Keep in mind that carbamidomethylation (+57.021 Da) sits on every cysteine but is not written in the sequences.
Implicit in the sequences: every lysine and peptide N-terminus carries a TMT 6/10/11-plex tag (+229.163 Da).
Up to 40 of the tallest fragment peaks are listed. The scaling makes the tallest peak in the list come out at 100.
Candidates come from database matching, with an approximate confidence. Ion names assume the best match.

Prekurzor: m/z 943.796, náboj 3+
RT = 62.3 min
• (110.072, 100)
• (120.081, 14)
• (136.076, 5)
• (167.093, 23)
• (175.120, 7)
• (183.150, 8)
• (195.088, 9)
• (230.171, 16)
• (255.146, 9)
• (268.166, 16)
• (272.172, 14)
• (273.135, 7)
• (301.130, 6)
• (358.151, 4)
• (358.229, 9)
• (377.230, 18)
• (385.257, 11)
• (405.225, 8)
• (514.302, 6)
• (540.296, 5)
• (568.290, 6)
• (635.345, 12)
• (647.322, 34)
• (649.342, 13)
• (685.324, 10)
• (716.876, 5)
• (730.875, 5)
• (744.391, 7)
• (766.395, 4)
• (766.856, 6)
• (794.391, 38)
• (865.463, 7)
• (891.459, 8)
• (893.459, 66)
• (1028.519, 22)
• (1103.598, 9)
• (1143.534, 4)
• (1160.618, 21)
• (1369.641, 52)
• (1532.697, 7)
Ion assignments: y1 at 175.12; y2 at 272.17; y3 at 385.26; y4 at 514.30; y6 at 744.39; y7 at 891.46; y8 at 1028.52; y11 at 1369.64; y11^2 at 685.32; y12 at 1532.70; y12^2 at 766.86; b1 at 358.23; b4 at 647.32; b5 at 794.39; b6 at 893.46; b8 at 1103.60; b9 at 1160.62; b10^2 at 649.34; b11^2 at 730.88; y2-NH3 at 255.15; a5 at 766.40; a6 at 865.46; internal-GH-CO at 167.09; internal-GH at 195.09; internal-PLG at 268.17; internal-HY-CO at 273.14; internal-HY at 301.13; internal-GHY at 358.15; internal-PLGH at 405.23; internal-PLGHY at 568.29; imm(H) at 110.07; imm(F) at 120.08; imm(Y) at 136.08; whole tag at 230.17
Proposed sequence: QSSDFVPLGHYPEDHFTEEIPR 0.99
Elemental formula: C125[13C]4H186N31[15N]O40; Matched intensity: 92%; Bond coverage: 15 of 21; Measured neutral mass: 2828.366 Da; Stretches of unproven order: S2-D4, P7-L8, P12-D14, T17-E18

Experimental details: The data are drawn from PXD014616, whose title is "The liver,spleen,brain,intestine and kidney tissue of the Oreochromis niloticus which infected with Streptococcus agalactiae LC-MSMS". Sample source (organism): Oreochromis niloticus niloticus. Experimental condition: fraction: 5. Proteins were proteolysed with trypsin. The instrument was Q Exactive, and the fragmentation method was HCD.